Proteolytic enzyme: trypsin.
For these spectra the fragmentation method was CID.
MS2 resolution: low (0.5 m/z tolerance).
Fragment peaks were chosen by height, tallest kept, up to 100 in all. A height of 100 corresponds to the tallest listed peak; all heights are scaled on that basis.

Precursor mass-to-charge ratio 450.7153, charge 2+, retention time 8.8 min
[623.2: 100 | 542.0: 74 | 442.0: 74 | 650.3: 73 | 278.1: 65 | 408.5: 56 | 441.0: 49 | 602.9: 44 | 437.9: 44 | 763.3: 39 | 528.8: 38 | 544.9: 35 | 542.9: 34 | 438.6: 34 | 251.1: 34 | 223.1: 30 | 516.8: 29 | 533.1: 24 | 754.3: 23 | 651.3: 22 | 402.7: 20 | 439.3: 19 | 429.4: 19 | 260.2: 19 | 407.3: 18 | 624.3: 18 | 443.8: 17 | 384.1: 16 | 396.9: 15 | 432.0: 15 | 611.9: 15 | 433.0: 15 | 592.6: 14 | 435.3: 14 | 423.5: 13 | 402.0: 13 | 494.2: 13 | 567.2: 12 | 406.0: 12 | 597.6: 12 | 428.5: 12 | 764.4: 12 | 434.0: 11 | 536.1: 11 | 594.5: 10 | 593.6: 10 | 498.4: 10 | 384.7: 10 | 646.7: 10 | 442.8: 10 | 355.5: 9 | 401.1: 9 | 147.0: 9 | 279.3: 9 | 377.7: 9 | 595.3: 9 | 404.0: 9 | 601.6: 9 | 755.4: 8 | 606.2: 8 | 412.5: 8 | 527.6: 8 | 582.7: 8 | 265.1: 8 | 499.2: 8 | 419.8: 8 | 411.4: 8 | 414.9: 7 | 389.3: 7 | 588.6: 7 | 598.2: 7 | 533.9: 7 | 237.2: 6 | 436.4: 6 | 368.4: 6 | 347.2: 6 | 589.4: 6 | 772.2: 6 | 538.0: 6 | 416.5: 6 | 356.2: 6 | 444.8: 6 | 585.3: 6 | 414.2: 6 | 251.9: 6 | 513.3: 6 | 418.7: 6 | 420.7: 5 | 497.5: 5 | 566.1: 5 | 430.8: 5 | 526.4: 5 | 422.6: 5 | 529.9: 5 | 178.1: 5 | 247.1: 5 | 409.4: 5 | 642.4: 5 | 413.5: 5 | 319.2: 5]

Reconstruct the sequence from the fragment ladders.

The precursor at m/z 450.7153 with charge 2+ has a neutral mass of 899.416 Da.

y series from the C-terminal end, starting value H2O + H+ (19.018):
y1 147.0: +128.0 = K/Q
y2 278.1: +131.1 = M
y3 407.3: +129.2 = E
y5 650.3: +243.0 = a gap (could be D + K/Q, or E + N, or G + W, or R + S, in either order)
y6 763.3: +113.0 = L/I
Last y -> MH+ (whole peptide): 137.1 = H

b series, reading in from the N-terminus, initial value a proton (1.007):
b2 251.1: +250.1 = a gap (could be H + L/I, or S + Y, in either order)
b4 494.2: +243.1 = a gap (could be D + K/Q, or E + N, or G + W, or R + S, in either order)
b5 623.2: +129.0 = E
b6 754.3: +131.1 = M
Gap between the last b ion and the whole peptide (MH+, less water): 128.1 = K/Q

The steps fix HL<gap 243.1>EM(K/Q), where a mass stands for residues that they leave open. Mass does not tell L from I, so L stands for either.

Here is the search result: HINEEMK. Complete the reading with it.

- NE: calculated 243.086, observed 243.1
Whole peptide: calculated 899.417 Da, measured 899.416.

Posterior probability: 99%
Fragment annotation:
623.2,b5
442.0,precursor-H2O^2
650.3,y5
278.1,y2
763.3,y6
251.1,b2
223.1,a2
754.3,b6
651.3,y5 M+1
260.2,y2-H2O
407.3,y3
624.3,b5 M+1
494.2,b4
764.4,y6 M+1
147.0,y1
755.4,b6 M+1
606.2,b5-NH3
389.3,y3-H2O
347.2,b3-H2O